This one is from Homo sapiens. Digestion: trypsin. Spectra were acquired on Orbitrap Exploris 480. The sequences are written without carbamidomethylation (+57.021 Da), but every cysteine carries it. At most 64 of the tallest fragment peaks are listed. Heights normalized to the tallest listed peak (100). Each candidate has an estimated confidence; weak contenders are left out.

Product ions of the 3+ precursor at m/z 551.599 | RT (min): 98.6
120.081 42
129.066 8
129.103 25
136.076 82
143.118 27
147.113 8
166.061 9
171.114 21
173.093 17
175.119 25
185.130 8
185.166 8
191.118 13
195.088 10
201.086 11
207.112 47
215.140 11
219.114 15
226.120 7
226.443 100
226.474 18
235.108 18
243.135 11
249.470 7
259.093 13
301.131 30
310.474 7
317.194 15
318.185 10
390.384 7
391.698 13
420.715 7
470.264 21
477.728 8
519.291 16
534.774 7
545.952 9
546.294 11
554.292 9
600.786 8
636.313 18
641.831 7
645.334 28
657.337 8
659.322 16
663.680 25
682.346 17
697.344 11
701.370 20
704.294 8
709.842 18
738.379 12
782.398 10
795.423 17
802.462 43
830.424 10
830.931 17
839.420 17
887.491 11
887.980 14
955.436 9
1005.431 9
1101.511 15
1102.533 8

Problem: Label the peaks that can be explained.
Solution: 175.119 y1 +R | 317.194 y3 +AA | 645.334 y7 | 782.398 y8 +H | 391.698 y8²⁺ | 839.420 y9 +G | 477.728 y10²⁺ +D | 1101.511 y11 +F | 600.786 y12²⁺ +V | 636.313 y13²⁺ +A | 709.842 y14²⁺ +F | 235.108 b2 +AY | 207.112 a2 | 120.081 immonium F | 136.076 immonium Y

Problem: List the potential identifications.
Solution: AYFAVFDGHGGVDAAR [near certain]

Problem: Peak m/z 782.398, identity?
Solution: The peak at m/z 782.398 is assigned to y8, which represents the last 8 residues (HGGVDAAR), charge 1+.

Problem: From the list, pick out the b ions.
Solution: b2.